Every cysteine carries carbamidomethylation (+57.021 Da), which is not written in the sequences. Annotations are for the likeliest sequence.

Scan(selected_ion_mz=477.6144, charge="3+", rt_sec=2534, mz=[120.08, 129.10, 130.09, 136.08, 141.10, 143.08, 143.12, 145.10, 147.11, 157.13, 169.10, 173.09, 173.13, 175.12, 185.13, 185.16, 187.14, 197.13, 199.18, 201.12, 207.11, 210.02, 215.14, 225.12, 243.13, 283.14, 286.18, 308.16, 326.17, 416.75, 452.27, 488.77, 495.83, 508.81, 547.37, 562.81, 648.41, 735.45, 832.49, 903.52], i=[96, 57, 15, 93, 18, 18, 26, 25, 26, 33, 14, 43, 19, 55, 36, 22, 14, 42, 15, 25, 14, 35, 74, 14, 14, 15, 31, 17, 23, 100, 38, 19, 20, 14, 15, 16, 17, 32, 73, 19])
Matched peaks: 147.11 = y(1)+ +K, 648.41 = y(5)+, 832.49 = y(7)+ +PS, 416.75 = y(7)++, 903.52 = y(8)+ +A, 452.27 = y(8)++, 508.81 = y(9)++ +L, 243.13 = b(2)+ +EI, 129.10 = y(1)-H2O+, 130.09 = y(1)-NH3+, 225.12 = b(2)-H2O+, 326.17 = b(3)-H2O+, 215.14 = a(2)+, 286.18 = int ITA
Best candidate: EITALAPSIM(+15.99)KIK [99%]
Modified residues: oxidation on M10
Calculated monoisotopic mass: 1429.8214 Da
Backbone bonds with an ion: 6 of 12
Precursor neutral mass: 1429.821 Da
Order taken from the database: E1-I2, T3-A4, P7-S8, I9-I12

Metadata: The sample: material: tomb wall material. Peptides were produced with trypsin as the protease. The peptides were measured on Orbitrap Exploris 480.